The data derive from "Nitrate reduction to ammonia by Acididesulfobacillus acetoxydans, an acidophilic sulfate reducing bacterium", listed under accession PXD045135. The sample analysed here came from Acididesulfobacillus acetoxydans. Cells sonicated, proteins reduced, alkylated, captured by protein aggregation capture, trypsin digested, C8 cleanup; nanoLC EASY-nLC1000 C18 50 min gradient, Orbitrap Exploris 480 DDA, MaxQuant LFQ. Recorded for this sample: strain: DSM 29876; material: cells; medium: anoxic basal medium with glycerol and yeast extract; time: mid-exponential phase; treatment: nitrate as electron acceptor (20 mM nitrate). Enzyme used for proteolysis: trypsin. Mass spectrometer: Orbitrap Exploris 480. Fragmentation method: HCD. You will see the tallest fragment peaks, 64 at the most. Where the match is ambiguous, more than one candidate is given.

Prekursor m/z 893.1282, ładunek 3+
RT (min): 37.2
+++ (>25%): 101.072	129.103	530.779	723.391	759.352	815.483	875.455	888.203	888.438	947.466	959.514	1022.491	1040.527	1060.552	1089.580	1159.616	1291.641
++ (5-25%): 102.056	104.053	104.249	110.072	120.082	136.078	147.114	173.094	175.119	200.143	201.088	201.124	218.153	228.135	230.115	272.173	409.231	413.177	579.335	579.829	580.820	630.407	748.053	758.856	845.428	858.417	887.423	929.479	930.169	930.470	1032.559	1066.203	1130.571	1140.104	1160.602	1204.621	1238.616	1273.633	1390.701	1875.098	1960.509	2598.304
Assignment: TFYHPTTVLVQVSDTLNDTDLVAK
Match probability: 0.90
Alternative assignments: none
Chemical formula: C120H189N29O40
Theoretical neutral mass: 2676.3647 Da
Share of listed intensity explained: 47%
Protein match: CO dehydrogenase/acetyl-CoA synthase delta subunit, TIM barrel (DEACI_1303, A0A8S0VXF1)
Organism: Acididesulfobacillus acetoxydans
Annotated peaks: Q immonium (101.072); H immonium (110.072); F immonium (120.082); y1-H2O+ (129.103); Y immonium (136.078); y1+ (147.114); y2-NH3+ (201.124); y2+ (218.153); b9++ (530.779); b15++ (845.428); y8-NH3+ (858.417); y8+ (875.455); b8+ (947.466); a9+ (1032.559); b9+ (1060.552); y10+ (1089.580); b10+ (1159.616); y11+ (1204.621); y12-H2O+ (1273.633); y12+ (1291.641); y13+ (1390.701)